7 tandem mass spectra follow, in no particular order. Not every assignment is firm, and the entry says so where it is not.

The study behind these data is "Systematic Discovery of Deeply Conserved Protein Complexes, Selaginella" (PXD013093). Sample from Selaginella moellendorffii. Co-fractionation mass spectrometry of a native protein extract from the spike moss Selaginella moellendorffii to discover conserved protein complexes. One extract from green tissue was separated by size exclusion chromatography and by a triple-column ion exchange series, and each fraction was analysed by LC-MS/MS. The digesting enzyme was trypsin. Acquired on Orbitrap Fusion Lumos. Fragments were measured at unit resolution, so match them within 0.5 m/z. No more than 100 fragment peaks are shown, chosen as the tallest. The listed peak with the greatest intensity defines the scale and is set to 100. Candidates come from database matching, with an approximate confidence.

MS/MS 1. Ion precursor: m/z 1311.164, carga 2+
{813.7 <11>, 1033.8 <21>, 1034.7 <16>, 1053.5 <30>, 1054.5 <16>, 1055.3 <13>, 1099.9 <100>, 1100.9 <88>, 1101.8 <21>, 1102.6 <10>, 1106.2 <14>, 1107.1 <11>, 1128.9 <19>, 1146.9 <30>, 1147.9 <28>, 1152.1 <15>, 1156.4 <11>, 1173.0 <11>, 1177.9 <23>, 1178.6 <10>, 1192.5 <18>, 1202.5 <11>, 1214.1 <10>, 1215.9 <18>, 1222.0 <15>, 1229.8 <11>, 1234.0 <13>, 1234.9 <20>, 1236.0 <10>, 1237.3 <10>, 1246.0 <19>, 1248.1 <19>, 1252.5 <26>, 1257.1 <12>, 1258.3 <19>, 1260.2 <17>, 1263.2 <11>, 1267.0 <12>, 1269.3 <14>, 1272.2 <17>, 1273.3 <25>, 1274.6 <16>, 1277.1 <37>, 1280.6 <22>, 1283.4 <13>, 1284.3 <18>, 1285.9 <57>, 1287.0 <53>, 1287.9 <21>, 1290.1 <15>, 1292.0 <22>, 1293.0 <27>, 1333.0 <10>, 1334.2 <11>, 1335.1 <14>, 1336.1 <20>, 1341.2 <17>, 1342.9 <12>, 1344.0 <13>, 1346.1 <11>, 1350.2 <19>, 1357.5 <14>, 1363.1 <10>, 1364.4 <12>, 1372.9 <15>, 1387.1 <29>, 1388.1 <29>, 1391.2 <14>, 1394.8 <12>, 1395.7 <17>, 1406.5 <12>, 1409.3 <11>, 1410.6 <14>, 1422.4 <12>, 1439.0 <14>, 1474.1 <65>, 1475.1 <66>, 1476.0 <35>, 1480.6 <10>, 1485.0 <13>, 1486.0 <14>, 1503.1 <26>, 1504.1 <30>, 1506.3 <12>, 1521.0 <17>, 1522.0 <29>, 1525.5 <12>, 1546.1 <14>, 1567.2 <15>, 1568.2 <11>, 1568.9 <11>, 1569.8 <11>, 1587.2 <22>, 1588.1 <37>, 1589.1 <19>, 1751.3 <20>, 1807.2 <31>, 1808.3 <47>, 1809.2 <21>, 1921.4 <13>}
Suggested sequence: ALEQEEIGYLSTWPEALVAWWK at M+2
Reliability: 0.45
Next best: none in contention
Neutral mass: 2620.313 Da (M+2 peak)
Fragment ions: {"y9": 1099.9, "y9 13C": 1100.9, "y12 13C": 1475.1, "y12": 1474.1, "y10": 1285.9, "y10 13C": 1287.0, "y15": 1807.2, "b10": 1146.9, "y11": 1387.1, "y11 13C": 1388.1, "y13": 1587.2, "b9": 1033.8, "b10-H2O": 1128.9, "b11-H2O": 1215.9, "b13": 1521.0, "b9 13C": 1034.7, "b7": 813.7}

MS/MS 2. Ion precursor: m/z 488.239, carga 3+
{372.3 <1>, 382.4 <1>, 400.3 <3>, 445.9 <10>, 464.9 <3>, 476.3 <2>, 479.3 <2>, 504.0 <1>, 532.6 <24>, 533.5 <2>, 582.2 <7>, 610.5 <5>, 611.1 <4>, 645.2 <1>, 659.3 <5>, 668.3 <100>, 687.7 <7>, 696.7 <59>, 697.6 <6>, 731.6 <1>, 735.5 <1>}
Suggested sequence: AGN(deam)GVGTAVSDEKEK
Reliability: 0.95
Next best: none in contention
PTMs: deamidation on N3; Neutral mass: 1461.695 Da
Fragment ions: {"y13²⁺": 668.3, "y14²⁺": 696.7, "y10²⁺": 532.6, "y13³⁺": 445.9, "y11²⁺": 582.2, "y12²⁺": 610.5, "b5": 400.3, "y14³⁺": 464.9}

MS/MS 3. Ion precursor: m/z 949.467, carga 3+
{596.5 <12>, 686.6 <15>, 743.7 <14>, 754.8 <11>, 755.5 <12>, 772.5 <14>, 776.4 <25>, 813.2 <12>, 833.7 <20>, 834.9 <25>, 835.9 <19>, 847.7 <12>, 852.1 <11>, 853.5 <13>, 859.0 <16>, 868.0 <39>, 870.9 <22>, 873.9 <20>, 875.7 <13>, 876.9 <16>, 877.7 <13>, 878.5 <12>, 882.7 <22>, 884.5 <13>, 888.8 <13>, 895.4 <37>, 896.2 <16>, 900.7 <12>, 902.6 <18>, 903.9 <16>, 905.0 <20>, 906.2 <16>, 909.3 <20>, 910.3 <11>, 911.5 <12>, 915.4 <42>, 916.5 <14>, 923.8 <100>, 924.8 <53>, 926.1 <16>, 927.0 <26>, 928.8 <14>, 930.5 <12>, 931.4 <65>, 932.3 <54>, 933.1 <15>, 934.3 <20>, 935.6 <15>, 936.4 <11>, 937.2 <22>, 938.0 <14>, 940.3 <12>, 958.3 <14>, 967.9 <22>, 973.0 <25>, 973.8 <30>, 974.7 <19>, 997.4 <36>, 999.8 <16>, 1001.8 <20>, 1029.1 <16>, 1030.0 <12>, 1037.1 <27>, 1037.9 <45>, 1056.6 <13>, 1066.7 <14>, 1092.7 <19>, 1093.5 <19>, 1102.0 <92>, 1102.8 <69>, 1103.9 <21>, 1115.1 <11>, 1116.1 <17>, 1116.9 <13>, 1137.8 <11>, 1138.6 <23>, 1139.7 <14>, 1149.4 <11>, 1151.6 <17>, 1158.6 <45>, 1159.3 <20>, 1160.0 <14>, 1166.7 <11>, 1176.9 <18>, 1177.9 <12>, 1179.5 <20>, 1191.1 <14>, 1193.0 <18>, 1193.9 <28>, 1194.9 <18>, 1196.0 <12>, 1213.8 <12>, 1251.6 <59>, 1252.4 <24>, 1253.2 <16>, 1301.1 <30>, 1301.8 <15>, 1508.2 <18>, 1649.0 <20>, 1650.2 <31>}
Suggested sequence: LMVDAIEQVGGIFVITADHGN(deam)AEDMAK at M+1
Reliability: 0.70
Next best: none in contention
Neutral mass: 2845.379 Da (M+1 peak)
Fragment ions: {"y18²⁺": 923.8, "y21²⁺": 1102.0, "y24²⁺": 1251.6, "y22²⁺": 1158.6, "y20²⁺": 1037.9, "y25³⁺": 868.0, "y17²⁺": 895.4, "y25²⁺": 1301.1, "b18²⁺": 937.2, "b7": 772.5, "b10": 1056.6}

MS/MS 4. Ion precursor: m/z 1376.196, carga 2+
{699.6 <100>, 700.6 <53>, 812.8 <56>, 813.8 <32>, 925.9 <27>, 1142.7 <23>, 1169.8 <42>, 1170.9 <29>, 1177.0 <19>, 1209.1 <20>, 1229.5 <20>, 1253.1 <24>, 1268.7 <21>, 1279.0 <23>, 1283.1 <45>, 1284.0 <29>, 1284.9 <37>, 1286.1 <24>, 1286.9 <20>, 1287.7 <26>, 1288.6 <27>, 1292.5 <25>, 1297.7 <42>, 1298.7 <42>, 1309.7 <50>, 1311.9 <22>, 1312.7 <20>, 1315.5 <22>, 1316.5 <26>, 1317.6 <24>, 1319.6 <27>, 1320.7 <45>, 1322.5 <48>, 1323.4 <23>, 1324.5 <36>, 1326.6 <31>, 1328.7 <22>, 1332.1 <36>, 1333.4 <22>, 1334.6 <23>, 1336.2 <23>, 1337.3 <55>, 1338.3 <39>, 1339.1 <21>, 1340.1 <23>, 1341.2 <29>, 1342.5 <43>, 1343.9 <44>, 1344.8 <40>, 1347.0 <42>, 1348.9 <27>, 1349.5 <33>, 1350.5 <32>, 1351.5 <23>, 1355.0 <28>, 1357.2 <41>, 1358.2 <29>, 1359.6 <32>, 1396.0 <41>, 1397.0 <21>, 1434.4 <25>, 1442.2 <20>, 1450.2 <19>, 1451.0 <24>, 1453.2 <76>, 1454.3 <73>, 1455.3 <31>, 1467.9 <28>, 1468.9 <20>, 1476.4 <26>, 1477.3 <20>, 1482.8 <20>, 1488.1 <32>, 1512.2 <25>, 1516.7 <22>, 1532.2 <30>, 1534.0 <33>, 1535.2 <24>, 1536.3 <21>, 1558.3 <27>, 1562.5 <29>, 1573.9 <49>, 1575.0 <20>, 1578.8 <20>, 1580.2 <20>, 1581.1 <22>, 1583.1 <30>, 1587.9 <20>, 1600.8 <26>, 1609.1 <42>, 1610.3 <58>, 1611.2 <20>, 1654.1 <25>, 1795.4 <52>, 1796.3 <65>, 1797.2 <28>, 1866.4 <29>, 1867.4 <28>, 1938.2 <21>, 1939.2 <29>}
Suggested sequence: IEEMAM(ox)YAGEGVGLIDEILPAASVVR at M+2
Reliability: 0.45
Next best: IEEM(ox)AMYAGEGVGLIDEILPAASVVR at M+2 (confidence 0.30)
Neutral mass: 2750.377 Da (M+2 peak)
Fragment ions (first sequence): {"y7": 699.6, "y14": 1453.2, "y14 13C": 1454.3, "y8": 812.8, "y7 13C": 700.6, "y12": 1283.1, "y16": 1609.1, "y11": 1169.8, "b12 13C": 1298.7, "b12": 1297.7, "y13": 1396.0, "y8 13C": 813.8, "y11 13C": 1170.9, "b18 13C": 1939.2, "y12 13C": 1284.0, "b14": 1467.9, "y13 13C": 1397.0, "b18": 1938.2, "b14 13C": 1468.9}

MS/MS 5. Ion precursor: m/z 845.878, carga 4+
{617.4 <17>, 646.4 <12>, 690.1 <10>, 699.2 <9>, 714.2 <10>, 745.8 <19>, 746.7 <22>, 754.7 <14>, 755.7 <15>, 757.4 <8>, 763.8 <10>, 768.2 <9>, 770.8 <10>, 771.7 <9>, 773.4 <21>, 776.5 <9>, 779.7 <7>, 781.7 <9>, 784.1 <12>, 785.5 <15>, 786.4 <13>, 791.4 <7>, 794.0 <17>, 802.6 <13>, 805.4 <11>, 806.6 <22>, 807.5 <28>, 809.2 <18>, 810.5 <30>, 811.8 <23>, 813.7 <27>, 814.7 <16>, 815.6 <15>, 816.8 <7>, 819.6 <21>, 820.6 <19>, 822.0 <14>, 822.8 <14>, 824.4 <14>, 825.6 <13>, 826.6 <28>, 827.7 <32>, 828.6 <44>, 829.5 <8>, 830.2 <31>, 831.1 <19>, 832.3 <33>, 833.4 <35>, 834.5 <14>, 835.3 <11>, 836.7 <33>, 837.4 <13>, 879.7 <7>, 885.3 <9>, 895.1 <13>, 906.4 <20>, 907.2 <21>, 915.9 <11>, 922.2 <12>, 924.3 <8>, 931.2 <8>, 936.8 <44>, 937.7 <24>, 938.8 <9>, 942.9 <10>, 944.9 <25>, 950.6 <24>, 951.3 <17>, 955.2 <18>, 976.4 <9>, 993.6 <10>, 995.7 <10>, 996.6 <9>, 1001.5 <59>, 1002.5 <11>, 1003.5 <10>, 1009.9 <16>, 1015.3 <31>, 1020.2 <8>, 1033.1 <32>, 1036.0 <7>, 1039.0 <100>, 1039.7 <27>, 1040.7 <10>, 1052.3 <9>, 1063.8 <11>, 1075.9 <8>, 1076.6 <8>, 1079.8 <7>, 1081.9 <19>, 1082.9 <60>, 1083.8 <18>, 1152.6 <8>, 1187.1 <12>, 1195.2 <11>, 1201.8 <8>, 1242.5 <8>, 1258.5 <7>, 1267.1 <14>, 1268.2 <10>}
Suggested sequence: HEAGHNWGSSHYEGGGRPEGPTIM(ox)SDNQLSR at M+1
Reliability: 0.90
Next best: none in contention
PTMs: oxidation on M24; Neutral mass: 3379.483 Da (M+1 peak)
Fragment ions: {"b7 or b16²⁺": 832.3, "y5": 617.4, "b6": 646.4, "b9": 976.4}

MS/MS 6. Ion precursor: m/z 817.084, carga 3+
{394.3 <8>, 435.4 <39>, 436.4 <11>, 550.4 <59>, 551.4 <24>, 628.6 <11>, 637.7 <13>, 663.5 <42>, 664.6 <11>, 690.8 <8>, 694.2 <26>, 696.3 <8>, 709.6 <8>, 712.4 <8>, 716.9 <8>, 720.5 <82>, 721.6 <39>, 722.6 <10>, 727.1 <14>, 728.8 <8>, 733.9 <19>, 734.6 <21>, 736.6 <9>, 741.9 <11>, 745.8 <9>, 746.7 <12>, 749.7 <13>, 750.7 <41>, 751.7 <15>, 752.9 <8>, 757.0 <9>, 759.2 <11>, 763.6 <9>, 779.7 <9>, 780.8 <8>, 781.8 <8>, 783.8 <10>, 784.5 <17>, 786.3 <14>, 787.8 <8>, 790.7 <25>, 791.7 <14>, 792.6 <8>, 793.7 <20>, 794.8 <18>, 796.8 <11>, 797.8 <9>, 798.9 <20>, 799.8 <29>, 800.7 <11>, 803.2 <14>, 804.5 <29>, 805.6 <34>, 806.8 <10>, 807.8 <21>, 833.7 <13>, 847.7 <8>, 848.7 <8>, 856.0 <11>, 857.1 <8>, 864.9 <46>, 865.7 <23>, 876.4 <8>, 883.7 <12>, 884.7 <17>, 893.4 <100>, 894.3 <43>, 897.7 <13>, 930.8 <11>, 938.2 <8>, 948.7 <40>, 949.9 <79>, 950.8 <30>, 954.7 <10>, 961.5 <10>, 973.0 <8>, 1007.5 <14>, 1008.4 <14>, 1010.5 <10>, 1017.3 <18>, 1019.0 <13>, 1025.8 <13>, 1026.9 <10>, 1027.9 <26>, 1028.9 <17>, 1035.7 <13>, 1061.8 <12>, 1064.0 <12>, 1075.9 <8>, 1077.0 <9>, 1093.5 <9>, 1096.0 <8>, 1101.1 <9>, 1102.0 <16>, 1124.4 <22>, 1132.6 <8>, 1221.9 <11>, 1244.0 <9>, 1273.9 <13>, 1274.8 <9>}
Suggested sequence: VFFPYTQAATM(ox)LLDLGIDPYR at M+2
Reliability: 0.50
Next best: VFFPYTQ(deam)AATM(ox)LLDLGIDPYR at M+1 (confidence 0.45)
Neutral mass: 2448.230 Da (M+2 peak)
Fragment ions (first sequence): {"b16²⁺": 893.4, "y6": 720.5, "b17²⁺": 949.9, "y4": 550.4, "y5": 663.5, "b13²⁺": 750.7, "y8": 948.7, "y3": 435.4, "y6 13C": 721.6, "b12²⁺": 694.2, "y18²⁺": 1027.9, "y4 13C": 551.4, "b11²⁺": 637.7, "y7": 833.7, "y16²⁺": 897.7, "y9": 1061.8, "y3 13C": 436.4, "y5 13C": 664.6, "y19²⁺": 1101.1, "b3": 394.3}

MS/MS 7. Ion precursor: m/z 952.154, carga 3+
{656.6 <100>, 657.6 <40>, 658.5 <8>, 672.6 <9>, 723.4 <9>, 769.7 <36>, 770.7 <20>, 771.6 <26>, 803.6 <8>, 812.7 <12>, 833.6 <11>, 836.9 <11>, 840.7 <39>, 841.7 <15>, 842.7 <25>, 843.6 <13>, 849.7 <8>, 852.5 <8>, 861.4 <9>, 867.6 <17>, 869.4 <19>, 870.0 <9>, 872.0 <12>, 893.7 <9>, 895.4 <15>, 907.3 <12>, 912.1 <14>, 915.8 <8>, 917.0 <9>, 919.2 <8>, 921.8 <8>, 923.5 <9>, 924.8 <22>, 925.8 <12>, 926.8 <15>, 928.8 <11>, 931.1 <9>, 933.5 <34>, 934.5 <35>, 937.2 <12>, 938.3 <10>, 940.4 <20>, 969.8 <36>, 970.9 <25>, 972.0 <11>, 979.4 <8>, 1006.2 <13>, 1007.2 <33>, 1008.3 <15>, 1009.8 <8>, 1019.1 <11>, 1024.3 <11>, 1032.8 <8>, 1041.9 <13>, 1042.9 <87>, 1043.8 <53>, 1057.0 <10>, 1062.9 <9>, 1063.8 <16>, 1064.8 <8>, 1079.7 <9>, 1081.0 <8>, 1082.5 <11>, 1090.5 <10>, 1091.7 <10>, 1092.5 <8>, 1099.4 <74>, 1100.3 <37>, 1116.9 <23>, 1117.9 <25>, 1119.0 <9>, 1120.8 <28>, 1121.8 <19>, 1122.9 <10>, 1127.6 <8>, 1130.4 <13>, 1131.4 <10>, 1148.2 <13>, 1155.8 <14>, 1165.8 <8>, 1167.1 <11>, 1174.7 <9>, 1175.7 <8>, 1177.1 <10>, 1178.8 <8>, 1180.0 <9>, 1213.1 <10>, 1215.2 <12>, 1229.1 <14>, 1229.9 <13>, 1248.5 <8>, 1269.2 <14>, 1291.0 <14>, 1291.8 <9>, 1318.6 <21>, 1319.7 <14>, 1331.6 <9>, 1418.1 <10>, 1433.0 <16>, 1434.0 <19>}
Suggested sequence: DAPIFQ(deam)VADYGLAM(ox)DLFEALPELVAK at M+1
Reliability: 0.80
Next best: DAPIFQVADYGLAM(ox)DLFEALPELVAK at M+2 (confidence 0.05)
Neutral mass: 2853.440 Da (M+1 peak)
Fragment ions (first sequence): {"y6": 656.6, "b19²⁺": 1042.9, "b20²⁺": 1099.4, "y6 13C": 657.6, "y8": 840.7, "y9": 969.8, "y7": 769.7, "y9 13C": 970.9, "y7 13C": 770.7, "y8 13C": 841.7, "y21²⁺": 1155.8, "b21²⁺": 1148.2, "y18²⁺": 1006.2, "y11": 1229.9, "y19²⁺": 1041.9, "b11": 1178.8}